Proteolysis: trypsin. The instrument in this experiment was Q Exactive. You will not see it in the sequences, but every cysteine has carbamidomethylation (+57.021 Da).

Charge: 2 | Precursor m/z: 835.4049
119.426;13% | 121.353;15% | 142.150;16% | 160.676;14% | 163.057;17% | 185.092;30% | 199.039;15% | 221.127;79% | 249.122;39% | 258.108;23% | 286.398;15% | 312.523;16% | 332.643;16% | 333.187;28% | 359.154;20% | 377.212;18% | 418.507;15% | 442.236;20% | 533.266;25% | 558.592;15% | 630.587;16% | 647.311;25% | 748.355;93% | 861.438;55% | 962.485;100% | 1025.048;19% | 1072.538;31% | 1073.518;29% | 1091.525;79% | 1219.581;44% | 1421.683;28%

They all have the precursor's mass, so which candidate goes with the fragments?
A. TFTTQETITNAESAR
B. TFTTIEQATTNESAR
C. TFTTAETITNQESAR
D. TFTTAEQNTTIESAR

Select A (TFTTQETITNAESAR).

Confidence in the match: 99%
Annotation: 333.187 [y3 +SAR], 533.266 [y5 +AE], 647.311 [y6 +N], 748.355 [y7 +T], 861.438 [y8 +I], 962.485 [y9 +T], 1091.525 [y10 +E], 1219.581 [y11 +Q], 1421.683 [y13 +TT], 249.122 [b2 +TF], 1073.518 [y10-H2O], 221.127 [a2], 258.108 [QE internal], 359.154 [TQE internal]